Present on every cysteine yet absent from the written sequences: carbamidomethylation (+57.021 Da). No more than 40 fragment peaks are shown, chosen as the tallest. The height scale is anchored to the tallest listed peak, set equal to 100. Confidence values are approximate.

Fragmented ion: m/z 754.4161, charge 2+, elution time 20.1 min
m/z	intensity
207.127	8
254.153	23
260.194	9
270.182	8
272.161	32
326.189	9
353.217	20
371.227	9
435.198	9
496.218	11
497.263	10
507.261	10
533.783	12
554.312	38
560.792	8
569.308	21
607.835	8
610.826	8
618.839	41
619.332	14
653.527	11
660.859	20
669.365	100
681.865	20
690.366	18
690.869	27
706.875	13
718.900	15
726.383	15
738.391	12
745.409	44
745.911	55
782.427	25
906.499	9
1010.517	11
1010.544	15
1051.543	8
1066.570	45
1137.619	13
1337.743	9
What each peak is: 554.312 [y4+], 782.427 [y6+], 1066.570 [y9+], 533.783 [y9++], 1137.619 [y10+], 569.308 [y10++], 618.839 [y11++], 1337.743 [y12+], 669.365 [y12++], 718.900 [y13++], 272.161 [b3+], 371.227 [b4+], 560.792 [y10-NH3++], 660.859 [y12-NH3++], 254.153 [b3-H2O+], 353.217 [b4-H2O+], 745.409 [precursor-H2O++], 745.911 [precursor-NH3++]
Candidate: AVTVAGNLLDHNRK
Probability: 0.99
Close rivals: n/a
Modified residues: none | Elemental formula: C64H110N22O20 | Calculated mass: 1506.8267 Da | Explained intensity: 67%

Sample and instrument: The biological source of the sample is Flavobacterium sp. F52. Sample conditions: strain: DSM2064 (UW101); material: whole cells; medium: minimal A medium with xyloglucan. Enzymatic digestion was performed using trypsin. Data acquired on Orbitrap Fusion.